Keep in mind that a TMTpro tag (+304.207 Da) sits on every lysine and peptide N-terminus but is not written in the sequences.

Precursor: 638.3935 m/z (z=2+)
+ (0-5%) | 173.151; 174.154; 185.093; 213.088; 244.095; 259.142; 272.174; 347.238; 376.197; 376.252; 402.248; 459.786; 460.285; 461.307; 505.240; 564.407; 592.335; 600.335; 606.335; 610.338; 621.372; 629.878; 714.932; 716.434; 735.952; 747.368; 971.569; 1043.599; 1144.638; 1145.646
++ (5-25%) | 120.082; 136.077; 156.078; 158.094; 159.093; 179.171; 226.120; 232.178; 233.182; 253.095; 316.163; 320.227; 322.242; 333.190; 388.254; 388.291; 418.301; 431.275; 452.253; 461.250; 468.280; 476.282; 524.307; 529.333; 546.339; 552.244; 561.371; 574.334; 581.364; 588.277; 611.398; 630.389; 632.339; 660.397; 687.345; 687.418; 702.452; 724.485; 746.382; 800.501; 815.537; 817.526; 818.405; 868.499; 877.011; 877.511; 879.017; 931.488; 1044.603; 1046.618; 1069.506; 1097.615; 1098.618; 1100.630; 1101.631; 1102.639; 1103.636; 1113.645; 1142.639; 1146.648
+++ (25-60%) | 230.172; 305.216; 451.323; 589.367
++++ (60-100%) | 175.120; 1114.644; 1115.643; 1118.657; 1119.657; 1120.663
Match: GNLLLQGTR
Conf.: 0.99
Elemental formula: C49[13C]7H99N15[15N]2O16
Calculated mass: 1274.7631 Da
Precursor error: +7.3 ppm
Intensity explained: 18%
Cleavages seen: 6 of 8
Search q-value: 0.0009
Observed mass: 1274.772 Da
Assignments:
- y1-NH3+, 158.094
- y1+, 175.120
- y2-NH3+, 259.142
- intact tag, 305.216
- y3-NH3+, 316.163
- y3+, 333.190
- y4+, 461.250
- b2+, 476.282
- a3+, 561.371
- y5+, 574.334
- b3+, 589.367
- p-NH3++, 629.878
- y6+, 687.418
- b4+, 702.452
- y7+, 800.501
- b5+, 815.537

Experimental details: Source species: Mus musculus. Sample conditions: run type: fraction series; material: hippocampus; fraction: 8. The protease used was trypsin. Precursors were fragmented using HCD; instrument: Orbitrap Exploris 480.